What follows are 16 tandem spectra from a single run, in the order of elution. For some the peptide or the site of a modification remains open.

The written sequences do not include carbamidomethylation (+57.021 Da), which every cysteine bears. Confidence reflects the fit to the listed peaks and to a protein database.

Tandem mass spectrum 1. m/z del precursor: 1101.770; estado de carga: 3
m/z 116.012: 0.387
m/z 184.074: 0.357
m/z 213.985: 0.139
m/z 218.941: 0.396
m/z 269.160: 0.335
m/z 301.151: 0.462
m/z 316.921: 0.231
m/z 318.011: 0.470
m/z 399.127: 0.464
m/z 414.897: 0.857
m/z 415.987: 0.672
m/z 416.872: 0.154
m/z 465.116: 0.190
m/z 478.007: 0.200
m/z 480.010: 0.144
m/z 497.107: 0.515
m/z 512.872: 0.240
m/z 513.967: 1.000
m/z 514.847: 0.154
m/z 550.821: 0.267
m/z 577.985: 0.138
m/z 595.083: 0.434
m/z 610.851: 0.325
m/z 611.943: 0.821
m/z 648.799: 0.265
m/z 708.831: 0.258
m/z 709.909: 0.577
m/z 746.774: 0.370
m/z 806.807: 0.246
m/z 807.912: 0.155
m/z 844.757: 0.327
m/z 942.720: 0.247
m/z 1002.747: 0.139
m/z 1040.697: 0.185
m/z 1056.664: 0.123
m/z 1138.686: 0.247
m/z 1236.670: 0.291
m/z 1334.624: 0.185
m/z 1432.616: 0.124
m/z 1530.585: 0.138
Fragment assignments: none
Top candidate: not identified
Observed mass: 3302.288 Da

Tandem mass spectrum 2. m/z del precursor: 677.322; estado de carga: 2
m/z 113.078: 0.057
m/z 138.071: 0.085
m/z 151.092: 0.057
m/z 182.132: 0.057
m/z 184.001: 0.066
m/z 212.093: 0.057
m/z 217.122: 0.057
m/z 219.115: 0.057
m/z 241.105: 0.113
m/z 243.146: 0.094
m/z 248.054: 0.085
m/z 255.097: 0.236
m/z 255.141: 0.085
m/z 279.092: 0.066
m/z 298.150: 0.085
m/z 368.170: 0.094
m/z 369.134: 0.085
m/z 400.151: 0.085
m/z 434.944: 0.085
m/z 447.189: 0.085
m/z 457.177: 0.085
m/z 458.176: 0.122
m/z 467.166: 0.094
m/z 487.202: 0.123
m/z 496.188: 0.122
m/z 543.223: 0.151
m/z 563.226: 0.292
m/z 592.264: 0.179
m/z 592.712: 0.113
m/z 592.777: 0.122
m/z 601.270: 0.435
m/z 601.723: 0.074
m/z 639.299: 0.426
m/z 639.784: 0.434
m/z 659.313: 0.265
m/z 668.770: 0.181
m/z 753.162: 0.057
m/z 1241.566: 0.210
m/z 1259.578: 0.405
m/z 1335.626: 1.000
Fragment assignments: none
Top candidate: none found
Observed mass: 1352.629 Da

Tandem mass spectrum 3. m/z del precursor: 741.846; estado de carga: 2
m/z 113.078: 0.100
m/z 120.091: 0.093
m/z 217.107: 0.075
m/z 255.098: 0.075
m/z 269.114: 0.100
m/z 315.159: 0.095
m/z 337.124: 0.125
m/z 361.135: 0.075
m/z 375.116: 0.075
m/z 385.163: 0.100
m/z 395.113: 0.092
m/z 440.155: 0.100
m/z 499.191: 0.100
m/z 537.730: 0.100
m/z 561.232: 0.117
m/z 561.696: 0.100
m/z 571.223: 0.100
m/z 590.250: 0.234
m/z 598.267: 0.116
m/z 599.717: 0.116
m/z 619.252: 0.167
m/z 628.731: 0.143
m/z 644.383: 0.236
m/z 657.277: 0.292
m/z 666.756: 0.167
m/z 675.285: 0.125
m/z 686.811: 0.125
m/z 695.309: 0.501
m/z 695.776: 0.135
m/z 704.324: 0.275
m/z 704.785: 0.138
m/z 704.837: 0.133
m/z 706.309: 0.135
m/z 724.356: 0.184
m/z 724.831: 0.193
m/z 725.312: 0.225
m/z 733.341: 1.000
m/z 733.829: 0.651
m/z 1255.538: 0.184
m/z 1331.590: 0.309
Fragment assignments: none
Top candidate: unidentified
Observed mass: 1481.677 Da

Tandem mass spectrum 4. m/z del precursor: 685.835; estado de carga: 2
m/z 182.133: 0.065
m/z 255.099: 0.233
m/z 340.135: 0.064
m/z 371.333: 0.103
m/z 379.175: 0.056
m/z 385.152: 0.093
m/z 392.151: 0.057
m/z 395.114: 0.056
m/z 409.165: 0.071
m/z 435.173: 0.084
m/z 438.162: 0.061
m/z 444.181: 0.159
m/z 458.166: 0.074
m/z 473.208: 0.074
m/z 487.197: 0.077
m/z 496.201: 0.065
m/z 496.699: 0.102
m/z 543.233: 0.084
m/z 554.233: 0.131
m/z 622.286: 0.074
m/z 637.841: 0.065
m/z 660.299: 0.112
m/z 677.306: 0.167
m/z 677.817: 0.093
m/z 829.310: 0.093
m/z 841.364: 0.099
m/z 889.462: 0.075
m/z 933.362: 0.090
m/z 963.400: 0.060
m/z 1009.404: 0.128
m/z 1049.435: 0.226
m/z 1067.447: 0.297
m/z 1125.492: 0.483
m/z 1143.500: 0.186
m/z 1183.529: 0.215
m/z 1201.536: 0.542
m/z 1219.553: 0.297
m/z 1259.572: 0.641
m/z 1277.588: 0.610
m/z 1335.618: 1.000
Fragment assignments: none
Top candidate: unknown
Observed mass: 1369.655 Da

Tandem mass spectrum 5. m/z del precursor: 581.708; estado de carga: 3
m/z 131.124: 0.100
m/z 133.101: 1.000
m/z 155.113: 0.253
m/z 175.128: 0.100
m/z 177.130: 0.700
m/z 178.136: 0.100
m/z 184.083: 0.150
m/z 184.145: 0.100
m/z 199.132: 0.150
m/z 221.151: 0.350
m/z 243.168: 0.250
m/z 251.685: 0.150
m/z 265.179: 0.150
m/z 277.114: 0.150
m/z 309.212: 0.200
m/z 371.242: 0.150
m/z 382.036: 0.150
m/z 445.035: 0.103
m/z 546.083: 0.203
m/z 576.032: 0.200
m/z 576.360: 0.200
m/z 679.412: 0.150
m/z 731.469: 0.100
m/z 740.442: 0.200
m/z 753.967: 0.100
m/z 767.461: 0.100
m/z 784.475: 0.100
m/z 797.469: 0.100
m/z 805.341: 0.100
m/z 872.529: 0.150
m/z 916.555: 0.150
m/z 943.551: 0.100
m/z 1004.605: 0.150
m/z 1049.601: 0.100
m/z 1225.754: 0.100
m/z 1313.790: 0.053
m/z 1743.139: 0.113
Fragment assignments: none
Top candidate: no confident match
Observed mass: 1742.102 Da

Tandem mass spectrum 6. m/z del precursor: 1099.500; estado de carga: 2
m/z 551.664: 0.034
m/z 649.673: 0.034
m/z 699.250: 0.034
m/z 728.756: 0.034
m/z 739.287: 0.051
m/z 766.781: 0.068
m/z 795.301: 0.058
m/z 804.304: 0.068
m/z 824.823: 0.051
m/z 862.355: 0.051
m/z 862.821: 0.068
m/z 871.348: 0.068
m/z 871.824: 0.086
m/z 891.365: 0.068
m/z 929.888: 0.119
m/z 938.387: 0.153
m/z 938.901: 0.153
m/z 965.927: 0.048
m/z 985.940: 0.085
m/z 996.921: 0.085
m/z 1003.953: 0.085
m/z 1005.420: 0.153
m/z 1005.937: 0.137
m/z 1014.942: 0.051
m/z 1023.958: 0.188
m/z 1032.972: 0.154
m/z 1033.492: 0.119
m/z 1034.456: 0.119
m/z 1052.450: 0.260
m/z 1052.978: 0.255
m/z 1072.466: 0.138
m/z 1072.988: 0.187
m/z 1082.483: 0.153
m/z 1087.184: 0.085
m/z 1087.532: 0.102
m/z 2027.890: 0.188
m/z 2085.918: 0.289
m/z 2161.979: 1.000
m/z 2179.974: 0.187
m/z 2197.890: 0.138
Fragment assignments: none
Top candidate: unidentified
Observed mass: 2196.985 Da

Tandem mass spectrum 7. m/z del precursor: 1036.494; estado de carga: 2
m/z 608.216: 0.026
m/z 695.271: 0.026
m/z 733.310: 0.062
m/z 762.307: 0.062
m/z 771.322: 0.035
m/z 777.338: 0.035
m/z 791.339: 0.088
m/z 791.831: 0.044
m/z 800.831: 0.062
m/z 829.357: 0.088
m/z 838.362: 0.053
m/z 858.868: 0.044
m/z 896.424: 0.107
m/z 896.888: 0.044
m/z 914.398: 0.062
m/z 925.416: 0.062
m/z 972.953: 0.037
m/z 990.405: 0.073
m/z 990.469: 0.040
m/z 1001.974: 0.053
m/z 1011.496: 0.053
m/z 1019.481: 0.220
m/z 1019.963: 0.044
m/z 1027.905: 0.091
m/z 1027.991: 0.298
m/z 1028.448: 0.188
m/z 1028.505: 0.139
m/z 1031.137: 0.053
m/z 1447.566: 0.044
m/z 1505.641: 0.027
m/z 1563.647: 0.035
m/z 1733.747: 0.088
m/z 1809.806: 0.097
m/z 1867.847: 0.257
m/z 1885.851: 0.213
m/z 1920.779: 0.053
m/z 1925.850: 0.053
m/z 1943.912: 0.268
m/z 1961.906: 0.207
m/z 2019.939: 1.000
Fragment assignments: none
Top candidate: no peptide assigned
Observed mass: 2070.973 Da

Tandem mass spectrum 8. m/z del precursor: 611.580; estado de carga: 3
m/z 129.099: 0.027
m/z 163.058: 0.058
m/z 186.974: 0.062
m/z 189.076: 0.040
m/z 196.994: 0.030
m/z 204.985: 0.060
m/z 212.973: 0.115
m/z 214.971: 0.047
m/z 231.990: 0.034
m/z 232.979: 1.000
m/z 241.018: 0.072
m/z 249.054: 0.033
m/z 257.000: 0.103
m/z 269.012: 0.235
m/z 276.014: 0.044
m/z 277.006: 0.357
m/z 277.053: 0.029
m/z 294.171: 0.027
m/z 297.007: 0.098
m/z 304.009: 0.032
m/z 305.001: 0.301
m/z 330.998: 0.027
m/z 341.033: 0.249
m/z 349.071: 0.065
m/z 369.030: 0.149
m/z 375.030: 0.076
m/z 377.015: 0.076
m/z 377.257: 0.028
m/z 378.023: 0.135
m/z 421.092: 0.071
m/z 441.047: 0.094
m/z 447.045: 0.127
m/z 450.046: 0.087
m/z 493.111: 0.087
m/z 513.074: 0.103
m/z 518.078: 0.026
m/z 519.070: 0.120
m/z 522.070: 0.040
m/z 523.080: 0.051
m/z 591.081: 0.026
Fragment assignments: none
Top candidate: unknown
Observed mass: 1831.718 Da

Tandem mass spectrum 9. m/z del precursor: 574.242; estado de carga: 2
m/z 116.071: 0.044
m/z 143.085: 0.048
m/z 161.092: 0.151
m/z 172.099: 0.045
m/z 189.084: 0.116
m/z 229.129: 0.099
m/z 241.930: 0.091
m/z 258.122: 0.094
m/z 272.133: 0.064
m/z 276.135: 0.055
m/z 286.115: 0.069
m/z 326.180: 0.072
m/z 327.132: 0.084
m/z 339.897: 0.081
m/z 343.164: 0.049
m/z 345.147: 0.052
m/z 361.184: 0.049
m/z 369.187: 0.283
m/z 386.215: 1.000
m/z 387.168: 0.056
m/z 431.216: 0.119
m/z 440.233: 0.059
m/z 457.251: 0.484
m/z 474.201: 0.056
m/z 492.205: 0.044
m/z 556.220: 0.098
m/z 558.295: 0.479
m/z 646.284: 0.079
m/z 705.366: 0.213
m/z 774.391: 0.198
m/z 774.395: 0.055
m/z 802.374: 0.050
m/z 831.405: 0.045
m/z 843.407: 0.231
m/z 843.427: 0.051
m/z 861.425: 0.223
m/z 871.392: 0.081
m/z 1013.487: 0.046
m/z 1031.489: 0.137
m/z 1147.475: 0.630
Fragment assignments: {"161.092": "a(2)+", "189.084": "b(2)+", "229.129": "y(5)++", "272.133": "y(3)-NH3+", "369.187": "y(4)-NH3+", "386.215": "y(4)+", "431.216": "y(9)-H3PO4++", "457.251": "y(5)+", "492.205": "b(5)-H3PO4+", "558.295": "y(6)+", "705.366": "y(7)+", "774.391": "y(8)-H3PO4+", "861.425": "y(9)-H3PO4+", "1147.475": "prec+"}
Top candidate: TSSS(ph)FTAPGGR
Certainty: fairly confident
Other contenders: none
Mods: phosphorylation on S4; Observed mass: 1146.469 Da; Order taken from the database: T1-S2, S3-S4, P8-R11

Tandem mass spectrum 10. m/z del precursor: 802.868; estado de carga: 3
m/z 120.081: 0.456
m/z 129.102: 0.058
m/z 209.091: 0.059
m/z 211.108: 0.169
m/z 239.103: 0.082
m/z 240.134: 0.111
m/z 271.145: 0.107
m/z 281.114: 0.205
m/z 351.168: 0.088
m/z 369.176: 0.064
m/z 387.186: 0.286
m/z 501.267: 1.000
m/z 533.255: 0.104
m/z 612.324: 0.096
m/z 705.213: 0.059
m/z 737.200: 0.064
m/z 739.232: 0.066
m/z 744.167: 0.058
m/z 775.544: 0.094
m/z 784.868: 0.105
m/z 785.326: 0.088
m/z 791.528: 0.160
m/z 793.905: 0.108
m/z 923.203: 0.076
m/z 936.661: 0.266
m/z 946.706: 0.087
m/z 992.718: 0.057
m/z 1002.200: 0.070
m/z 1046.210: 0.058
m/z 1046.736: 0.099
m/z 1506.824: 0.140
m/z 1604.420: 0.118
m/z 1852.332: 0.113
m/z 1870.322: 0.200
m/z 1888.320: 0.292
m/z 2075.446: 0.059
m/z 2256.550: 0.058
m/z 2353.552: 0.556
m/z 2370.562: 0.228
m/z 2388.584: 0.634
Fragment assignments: none
Top candidate: unassigned
Observed mass: 2405.582 Da

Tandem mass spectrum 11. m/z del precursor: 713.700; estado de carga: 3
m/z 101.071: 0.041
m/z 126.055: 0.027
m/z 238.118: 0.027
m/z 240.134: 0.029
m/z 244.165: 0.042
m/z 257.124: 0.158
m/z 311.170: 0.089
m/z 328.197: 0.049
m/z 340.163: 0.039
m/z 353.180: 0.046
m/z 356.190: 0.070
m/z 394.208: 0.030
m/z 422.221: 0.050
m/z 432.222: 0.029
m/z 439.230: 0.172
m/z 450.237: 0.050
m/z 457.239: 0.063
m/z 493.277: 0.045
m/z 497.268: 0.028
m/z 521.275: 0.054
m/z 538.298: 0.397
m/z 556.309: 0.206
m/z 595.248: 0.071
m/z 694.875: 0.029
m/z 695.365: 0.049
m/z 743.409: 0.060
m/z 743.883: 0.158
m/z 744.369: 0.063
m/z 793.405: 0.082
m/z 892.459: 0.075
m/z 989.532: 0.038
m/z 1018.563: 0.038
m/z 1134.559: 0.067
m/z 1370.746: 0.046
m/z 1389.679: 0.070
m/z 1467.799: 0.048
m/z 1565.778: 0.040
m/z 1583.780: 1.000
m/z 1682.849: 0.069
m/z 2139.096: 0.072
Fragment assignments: {"101.071": "a(2)+", "240.134": "int(APA)", "244.165": "y(2)+", "257.124": "b(3)+", "311.170": "int(APAA)", "328.197": "a(4)+", "353.180": "int(PPSA)", "356.190": "b(4)+", "439.230": "b(5)-H2O+", "450.237": "int(PPPSA)", "457.239": "b(5)+", "497.268": "y(5)-H3PO4+", "521.275": "int(PPSAPA)", "538.298": "b(6)-H2O+", "556.309": "b(6)+", "595.248": "y(5)+", "694.875": "y(15)-H3PO4++", "743.409": "y(16)-H3PO4++", "892.459": "y(18)++", "1134.559": "y(11)+", "1389.679": "y(14)+", "1565.778": "y(16)-H2O+", "1583.780": "y(16)+", "1682.849": "y(17)+", "2139.096": "prec+"}
Top candidate: AGQVTVPPPSAPAAATKPSS(ph)PK
Certainty: leaning
Other contenders: AGQVTVPPPSAPAAATKPS(ph)SPK [doubtful]
The doubt is over which residue is modified.
Observed mass: 2138.078 Da

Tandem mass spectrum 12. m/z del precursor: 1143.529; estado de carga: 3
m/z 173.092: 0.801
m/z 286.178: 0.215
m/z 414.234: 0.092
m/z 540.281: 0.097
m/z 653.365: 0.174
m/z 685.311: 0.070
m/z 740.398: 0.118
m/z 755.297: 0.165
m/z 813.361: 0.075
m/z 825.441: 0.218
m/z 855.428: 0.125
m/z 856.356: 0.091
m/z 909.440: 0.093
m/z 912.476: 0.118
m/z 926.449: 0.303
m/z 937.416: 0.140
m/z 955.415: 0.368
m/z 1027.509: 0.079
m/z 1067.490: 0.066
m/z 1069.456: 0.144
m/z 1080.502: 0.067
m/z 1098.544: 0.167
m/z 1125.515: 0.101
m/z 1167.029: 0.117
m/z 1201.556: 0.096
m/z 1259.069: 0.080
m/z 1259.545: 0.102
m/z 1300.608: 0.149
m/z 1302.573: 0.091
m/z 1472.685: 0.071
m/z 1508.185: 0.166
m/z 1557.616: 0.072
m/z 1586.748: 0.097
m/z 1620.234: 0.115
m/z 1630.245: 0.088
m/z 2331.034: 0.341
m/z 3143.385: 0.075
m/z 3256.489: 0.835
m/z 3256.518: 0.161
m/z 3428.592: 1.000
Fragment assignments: none
Top candidate: no confident match
Observed mass: 3427.565 Da

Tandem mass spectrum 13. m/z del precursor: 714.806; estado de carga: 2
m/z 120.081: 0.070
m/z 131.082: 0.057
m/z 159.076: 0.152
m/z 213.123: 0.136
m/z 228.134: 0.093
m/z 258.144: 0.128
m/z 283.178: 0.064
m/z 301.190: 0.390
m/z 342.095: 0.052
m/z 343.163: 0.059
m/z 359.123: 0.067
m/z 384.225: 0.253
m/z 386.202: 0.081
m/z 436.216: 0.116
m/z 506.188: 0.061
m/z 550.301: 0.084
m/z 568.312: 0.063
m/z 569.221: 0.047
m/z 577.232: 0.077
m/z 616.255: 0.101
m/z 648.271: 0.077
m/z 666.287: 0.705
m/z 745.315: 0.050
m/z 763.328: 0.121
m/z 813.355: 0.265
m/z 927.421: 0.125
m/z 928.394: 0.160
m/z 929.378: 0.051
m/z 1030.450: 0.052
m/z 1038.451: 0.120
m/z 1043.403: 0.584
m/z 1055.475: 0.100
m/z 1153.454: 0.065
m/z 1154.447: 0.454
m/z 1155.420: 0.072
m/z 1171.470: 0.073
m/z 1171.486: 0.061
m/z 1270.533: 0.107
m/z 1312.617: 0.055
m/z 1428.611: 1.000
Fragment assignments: none
Top candidate: not identified
Observed mass: 1427.597 Da

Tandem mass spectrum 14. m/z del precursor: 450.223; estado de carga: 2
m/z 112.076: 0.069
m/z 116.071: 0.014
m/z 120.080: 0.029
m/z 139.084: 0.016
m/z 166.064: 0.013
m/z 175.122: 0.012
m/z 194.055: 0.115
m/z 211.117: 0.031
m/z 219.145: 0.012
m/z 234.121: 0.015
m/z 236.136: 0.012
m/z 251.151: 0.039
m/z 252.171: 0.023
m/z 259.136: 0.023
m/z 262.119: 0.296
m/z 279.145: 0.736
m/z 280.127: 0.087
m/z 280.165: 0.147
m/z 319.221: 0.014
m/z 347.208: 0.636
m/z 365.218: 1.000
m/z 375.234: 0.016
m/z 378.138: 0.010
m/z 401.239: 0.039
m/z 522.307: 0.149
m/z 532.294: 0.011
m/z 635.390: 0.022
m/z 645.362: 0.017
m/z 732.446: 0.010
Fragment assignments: {"120.080": "immonium F", "175.122": "y(1)+", "259.136": "y(2)-NH3+", "280.165": "b(3)-H3PO4+", "375.234": "y(3)+", "378.138": "b(3)+", "401.239": "prec-H3PO4++", "522.307": "y(4)+", "635.390": "y(5)+", "732.446": "y(6)+"}
Top candidate: S(ph)PIFVTR
Certainty: fairly confident
Other contenders: none
Mods: phosphorylation on S1; Observed mass: 898.431 Da; Order taken from the database: V5-T6

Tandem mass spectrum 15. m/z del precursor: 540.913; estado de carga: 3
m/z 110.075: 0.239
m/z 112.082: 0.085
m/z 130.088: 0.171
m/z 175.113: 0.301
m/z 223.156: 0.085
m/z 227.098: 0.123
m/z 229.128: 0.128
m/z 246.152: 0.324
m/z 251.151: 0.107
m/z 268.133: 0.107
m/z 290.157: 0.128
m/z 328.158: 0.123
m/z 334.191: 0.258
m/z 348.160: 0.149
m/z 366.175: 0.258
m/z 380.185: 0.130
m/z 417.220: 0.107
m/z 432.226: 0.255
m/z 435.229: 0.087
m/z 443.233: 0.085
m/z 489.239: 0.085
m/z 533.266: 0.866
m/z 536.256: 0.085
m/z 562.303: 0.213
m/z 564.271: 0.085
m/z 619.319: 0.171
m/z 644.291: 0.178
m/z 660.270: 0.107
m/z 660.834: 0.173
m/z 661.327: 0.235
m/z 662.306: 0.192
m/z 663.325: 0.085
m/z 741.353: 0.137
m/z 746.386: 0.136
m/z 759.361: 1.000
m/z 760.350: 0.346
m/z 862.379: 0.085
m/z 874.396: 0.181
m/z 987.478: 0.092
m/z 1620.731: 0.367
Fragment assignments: {"223.156": "int(IH-CO)", "229.128": "y(2)-NH3+", "246.152": "y(2)+", "251.151": "int(IH)", "380.185": "y(7)++", "432.226": "y(4)+", "533.266": "y(5)+", "619.319": "y(11)++", "644.291": "y(6)-H2O+", "660.834": "y(12)-H3PO4++", "662.306": "y(6)+", "741.353": "y(7)-H2O+", "759.361": "y(7)+", "760.350": "y(13)++", "862.379": "b(7)+", "874.396": "y(8)+", "987.478": "y(9)+", "1620.731": "prec+"}
Top candidate: TTT(ph)IHIDPETGEAR
Certainty: fairly confident
Other contenders: TT(ph)TIHIDPETGEAR [doubtful]
The doubt is over which residue is modified.
Mods: phosphorylation on T3; Observed mass: 1619.717 Da; Order taken from the database: T2-T3, I4-H5, G11-E12, A13-R14

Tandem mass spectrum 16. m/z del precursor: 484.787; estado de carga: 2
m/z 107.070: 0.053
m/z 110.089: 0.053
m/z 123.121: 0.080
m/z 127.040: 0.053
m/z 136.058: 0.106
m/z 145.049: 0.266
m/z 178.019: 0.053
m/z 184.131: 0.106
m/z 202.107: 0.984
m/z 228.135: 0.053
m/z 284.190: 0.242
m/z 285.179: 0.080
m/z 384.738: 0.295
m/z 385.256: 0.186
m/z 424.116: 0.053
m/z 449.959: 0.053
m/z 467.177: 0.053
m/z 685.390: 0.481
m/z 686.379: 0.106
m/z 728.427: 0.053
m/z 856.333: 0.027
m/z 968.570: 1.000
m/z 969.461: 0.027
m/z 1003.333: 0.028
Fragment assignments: none
Top candidate: unidentified
Observed mass: 967.559 Da

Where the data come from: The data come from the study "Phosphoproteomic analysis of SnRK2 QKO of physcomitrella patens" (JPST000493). The study looks for phosphoproteins that act downstream of SnRK2 protein kinases in abscisic acid (ABA) signalling in the moss Physcomitrella patens. Phosphoproteomes of a SnRK2 quadruple knockout mutant were measured by label-free LC-MS/MS, presumably alongside wild type. The sample: organism: Physcomitrella patens. Protein cleavage by trypsin. MS/MS acquired on TripleTOF 5600.